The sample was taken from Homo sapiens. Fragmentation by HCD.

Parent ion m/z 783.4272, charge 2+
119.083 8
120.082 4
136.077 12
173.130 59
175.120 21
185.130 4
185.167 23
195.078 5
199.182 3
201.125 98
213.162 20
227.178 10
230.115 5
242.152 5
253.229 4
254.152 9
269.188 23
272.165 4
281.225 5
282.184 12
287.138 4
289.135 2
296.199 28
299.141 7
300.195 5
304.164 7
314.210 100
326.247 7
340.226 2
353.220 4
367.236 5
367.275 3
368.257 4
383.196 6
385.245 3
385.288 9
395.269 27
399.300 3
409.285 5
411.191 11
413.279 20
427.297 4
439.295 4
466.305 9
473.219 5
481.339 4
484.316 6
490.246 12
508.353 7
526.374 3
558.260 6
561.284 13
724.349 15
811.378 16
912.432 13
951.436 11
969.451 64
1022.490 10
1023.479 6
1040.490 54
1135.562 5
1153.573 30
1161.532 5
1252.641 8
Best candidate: SLLVLAGTSYAWER - very high
Modified residues: none | Explained intensity: 78% | Bond coverage: 12 of 13 | Protein: 3-hydroxyanthranilate 3,4-dioxygenase (HAAO, P46952) | Location: 253-266 | Organism: Homo sapiens
Marked peaks:
119.083 8 unassigned
120.082 4 unassigned
136.077 12 immonium Y
173.130 59 a2
175.120 21 y1
185.130 4 internal-LA
185.167 23 internal-LV-CO
195.078 5 unassigned
199.182 3 internal-LL-CO
201.125 98 b2
213.162 20 internal-LV
227.178 10 internal-LL
230.115 5 internal-AGT
242.152 5 internal-LAG
253.229 4 unassigned
254.152 9 unassigned
269.188 23 unassigned
272.165 4 unassigned
281.225 5 unassigned
282.184 12 unassigned
287.138 4 y2-NH3
289.135 2 unassigned
296.199 28 b3-H2O
299.141 7 unassigned
300.195 5 unassigned
304.164 7 y2
314.210 100 b3
326.247 7 internal-LLV
340.226 2 unassigned
353.220 4 unassigned
367.236 5 unassigned
367.275 3 unassigned
368.257 4 unassigned
383.196 6 unassigned
385.245 3 unassigned
385.288 9 unassigned
395.269 27 b4-H2O
399.300 3 unassigned
409.285 5 unassigned
411.191 11 unassigned
413.279 20 b4
427.297 4 unassigned
439.295 4 unassigned
466.305 9 unassigned
473.219 5 y3-NH3
481.339 4 unassigned
484.316 6 unassigned
490.246 12 y3
508.353 7 b5-H2O
526.374 3 unassigned
558.260 6 unassigned
561.284 13 y4
724.349 15 y5
811.378 16 y6
912.432 13 y7
951.436 11 y8-H2O
969.451 64 y8
1022.490 10 unassigned
1023.479 6 unassigned
1040.490 54 y9
1135.562 5 y10-H2O
1153.573 30 y10
1161.532 5 unassigned
1252.641 8 y11